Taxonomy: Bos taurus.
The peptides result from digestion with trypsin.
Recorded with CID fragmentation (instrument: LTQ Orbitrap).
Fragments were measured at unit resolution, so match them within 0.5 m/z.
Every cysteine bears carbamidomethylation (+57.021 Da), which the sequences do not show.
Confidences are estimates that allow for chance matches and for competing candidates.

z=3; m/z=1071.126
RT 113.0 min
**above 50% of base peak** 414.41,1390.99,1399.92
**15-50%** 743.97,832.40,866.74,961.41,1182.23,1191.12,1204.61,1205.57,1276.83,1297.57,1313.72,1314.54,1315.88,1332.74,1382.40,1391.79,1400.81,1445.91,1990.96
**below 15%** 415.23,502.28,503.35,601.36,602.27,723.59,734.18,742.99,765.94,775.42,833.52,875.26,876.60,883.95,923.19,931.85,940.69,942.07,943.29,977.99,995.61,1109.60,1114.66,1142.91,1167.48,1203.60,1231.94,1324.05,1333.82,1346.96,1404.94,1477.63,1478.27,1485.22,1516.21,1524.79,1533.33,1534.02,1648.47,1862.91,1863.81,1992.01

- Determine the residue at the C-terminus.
  Lysine, symbol K.

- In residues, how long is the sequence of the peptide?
  28 residues in total.

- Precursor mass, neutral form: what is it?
  3210.356 Da, from (m/z − 1.00728) × 3.

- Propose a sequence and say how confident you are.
  QEFDVMEDHAQGDYTLQDQEGDMDPGLK
Probability correct: 99%

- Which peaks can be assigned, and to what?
  y4 at 414.41; y4 isotope at 415.23; b4-18 at 502.28; b4-17 at 503.35; b5-18 at 601.36; y13^2+ at 723.59; y7 at 775.42; y8 at 832.40; b15^2+ at 883.95; b16^2+ at 940.69; y9 at 961.41; b17-18^2+ at 995.61; y20^2+ at 1109.60; y21^2+ at 1167.48; y11 at 1204.61; y11 isotope at 1205.57; y22^2+ at 1231.94; b22^2+ at 1276.83; y12 at 1332.74; y12 isotope at 1333.82; y24^2+ at 1346.96; b24^2+ at 1399.92; y13 at 1445.91; y26^2+ at 1477.63; b27^2+ or y27-18^2+ at 1533.33

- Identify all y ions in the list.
  y4, y7, y8, y9, y11, y12, y13, y20, y21, y22, y24 and y26.

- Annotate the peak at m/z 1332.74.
  That peak, m/z 1332.74, is y12: the last 12 residues (QDQEGDMDPGLK), charge 1+.

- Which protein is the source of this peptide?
  Microtubule-associated protein tau (MAPT, P29172), residues 6 to 33.

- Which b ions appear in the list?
  b15, b16, b22 and b24.